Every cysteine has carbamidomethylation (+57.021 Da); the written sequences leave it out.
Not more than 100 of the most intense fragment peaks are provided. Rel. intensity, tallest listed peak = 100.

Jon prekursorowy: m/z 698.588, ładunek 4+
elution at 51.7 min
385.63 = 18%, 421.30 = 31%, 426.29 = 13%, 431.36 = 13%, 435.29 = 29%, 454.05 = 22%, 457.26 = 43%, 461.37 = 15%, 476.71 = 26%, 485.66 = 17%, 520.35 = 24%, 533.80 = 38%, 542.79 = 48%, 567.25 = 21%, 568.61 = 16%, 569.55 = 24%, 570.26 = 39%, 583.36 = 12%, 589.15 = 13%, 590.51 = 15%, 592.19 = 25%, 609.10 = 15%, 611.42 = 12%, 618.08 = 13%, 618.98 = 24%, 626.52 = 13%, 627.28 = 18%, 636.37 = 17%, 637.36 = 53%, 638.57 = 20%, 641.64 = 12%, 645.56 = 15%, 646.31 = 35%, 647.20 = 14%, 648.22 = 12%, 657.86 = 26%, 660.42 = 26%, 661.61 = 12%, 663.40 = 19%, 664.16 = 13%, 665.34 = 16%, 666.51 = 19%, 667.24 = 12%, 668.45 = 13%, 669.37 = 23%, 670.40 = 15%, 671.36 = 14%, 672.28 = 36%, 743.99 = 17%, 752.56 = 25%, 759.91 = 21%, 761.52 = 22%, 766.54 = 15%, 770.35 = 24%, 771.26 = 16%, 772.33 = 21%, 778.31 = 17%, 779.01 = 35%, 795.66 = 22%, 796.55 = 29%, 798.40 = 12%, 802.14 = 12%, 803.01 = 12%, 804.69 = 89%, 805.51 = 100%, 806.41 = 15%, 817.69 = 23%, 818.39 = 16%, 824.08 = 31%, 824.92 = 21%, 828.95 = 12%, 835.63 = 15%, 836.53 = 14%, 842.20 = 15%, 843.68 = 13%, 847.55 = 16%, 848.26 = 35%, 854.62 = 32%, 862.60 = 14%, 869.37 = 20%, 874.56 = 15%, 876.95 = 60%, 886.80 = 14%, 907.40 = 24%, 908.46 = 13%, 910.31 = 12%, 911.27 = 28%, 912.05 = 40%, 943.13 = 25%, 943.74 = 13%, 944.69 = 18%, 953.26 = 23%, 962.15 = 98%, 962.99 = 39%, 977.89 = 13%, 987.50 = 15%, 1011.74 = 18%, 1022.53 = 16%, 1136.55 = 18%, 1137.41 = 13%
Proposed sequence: YSAHSSHVTNVSFTHNDSHLISTGGK[+8.0142]
P(correct): 99%
Other contenders: none close
Monoisotopic mass: 2790.3201 Da; Explained intensity: 28%; Backbone bonds with an ion: 12 of 25; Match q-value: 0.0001; From protein: Echinoderm microtubule-associated protein-like 4 (EML4, Q9HC35); Residues: 830-855; Taxon: Homo sapiens; Precursor neutral mass: 2790.323 Da
Peak identities:
mz,ion
457.26,y5
570.26,y6
907.40,y9
1022.53,y10
1136.55,y11
637.36,y12^2+
761.52,y14^2+
804.69,y15^2+
854.62,y16^2+
962.15,y18^2+
1011.74,y19^2+
824.08,y23^3+
770.35,b7
869.37,b8
542.79,b10^2+
759.91,b14^2+
943.13,b17^2+
908.46,y9 iso1
1137.41,y11 iso1

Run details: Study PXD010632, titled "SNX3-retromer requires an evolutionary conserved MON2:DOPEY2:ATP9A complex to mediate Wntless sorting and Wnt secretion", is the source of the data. The origin of the sample is Homo sapiens. Conditions of this sample: strain: RPE-1; material: cell lysate; extract: GFP nanotrap immunoprecipitation; silac channels: GFP (light), GFP-SNX3 (medium), GFP-SNX12 (heavy). Enzyme: trypsin. MS2 spectra: CID, acquired on LTQ Orbitrap Velos. Low-resolution MS/MS; allow 0.5 m/z on fragment masses.